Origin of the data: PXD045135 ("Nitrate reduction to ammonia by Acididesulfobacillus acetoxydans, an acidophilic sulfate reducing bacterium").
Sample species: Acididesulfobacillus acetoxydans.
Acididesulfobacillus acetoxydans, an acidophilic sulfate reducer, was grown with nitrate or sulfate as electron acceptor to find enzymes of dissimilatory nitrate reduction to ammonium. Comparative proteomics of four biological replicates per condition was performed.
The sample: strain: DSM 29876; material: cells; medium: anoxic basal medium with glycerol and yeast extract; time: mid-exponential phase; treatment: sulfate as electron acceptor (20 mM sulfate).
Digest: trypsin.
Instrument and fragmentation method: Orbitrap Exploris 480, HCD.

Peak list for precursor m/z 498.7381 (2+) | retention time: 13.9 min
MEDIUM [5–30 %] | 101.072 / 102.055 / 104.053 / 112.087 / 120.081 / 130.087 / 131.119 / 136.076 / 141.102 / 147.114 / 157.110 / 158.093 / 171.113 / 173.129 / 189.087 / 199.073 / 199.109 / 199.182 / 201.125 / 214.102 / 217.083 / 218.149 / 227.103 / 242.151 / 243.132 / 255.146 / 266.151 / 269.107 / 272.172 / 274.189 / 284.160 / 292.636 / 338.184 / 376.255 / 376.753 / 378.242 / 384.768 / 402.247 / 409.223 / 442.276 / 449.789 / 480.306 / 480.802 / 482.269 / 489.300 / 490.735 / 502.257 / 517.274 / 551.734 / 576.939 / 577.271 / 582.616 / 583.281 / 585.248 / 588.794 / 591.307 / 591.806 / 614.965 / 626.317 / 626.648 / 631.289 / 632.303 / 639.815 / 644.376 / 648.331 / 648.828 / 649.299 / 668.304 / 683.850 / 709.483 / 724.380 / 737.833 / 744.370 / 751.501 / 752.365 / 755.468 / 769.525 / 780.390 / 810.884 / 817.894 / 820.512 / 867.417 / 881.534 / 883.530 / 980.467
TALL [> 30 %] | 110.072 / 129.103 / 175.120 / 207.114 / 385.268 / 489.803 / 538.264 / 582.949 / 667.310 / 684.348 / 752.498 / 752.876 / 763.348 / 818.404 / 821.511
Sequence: ESIEEAYR
Conf.: 99%
Formula: C42H65N11O17
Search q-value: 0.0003
Source protein: Pyridoxal phosphate homeostasis protein (DEACI_0174, A0A8S0VYB7)
Species: Acididesulfobacillus acetoxydans
Labelled peaks:
102.055 a(1)+
112.087 imm R-NH3
136.076 imm Y
157.110 y(1)-H2O+
158.093 y(1)-NH3+
175.120 y(1)+
189.087 a(2)+
199.073 b(2)-H2O+
217.083 b(2)+
338.184 y(2)+
409.223 y(3)+
538.264 y(4)+
649.299 y(5)-H2O+
667.310 y(5)+
780.390 y(6)+
867.417 y(7)+
Likely co-fragmented peptide: AYMDDVAGR, 2+, precursor 499.23. Ions: y(4)+ 402.247, y(5)+ 517.274, y(6)+ 632.303, y(7)+ 763.348